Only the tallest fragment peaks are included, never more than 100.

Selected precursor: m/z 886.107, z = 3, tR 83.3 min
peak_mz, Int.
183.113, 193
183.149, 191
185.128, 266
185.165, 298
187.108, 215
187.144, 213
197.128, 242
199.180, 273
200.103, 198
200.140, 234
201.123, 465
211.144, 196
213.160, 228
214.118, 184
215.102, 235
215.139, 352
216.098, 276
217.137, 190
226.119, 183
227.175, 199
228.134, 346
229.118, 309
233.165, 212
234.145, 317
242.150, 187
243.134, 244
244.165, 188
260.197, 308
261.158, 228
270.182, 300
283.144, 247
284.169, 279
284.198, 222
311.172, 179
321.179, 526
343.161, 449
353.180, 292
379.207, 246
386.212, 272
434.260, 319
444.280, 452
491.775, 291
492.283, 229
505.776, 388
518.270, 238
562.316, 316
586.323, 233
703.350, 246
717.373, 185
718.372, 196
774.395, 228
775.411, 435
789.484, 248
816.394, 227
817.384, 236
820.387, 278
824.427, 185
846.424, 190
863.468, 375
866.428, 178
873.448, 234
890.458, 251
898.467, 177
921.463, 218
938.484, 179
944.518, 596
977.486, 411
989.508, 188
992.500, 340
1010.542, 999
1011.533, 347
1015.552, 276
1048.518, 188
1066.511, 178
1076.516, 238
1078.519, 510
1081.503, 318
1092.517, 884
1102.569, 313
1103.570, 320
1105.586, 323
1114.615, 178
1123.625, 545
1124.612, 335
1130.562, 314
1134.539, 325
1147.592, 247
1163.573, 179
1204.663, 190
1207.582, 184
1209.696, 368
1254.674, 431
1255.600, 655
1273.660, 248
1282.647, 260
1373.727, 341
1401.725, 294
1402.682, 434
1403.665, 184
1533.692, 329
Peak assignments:
b2 185.128
y2 234.145
b3 242.150
int. LGL 284.198
y3 321.179
int. DVQ 343.161
b4 379.207
y4 434.260
b10²⁺ 505.776
y5 562.316
b14-NH3²⁺ 774.395
b9 863.468
y8 890.458
y9 977.486
b10 1010.542
y10 1092.517
b11 1123.625
y20-H2O²⁺ 1130.562
b12 1254.674
y11 1255.600
b13 1401.725
y13 1533.692
Leading candidate: IAGHLGLSNFIMFYDSNDVQLSSK (0.99)
Modifications: none
Chemical formula: C119H182N30O37S
Share of listed intensity explained: 30%
Order not fixed by the main ion series: I1-A2, L5-N9, N17-V19, S23-K24

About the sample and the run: The sample comes from Maribacter sp. MAR_2009_72. Sample details: strain: MAR_2009_72 (DSM 29384); material: cells; medium: HaHa_100V with 0.3 g/L casamino acids; treatment: galactose; dose: 2 g/L; time: harvest at OD600 0.25. Proteolysis was carried out with trypsin. MS/MS on Q Exactive HF, fragmentation by HCD.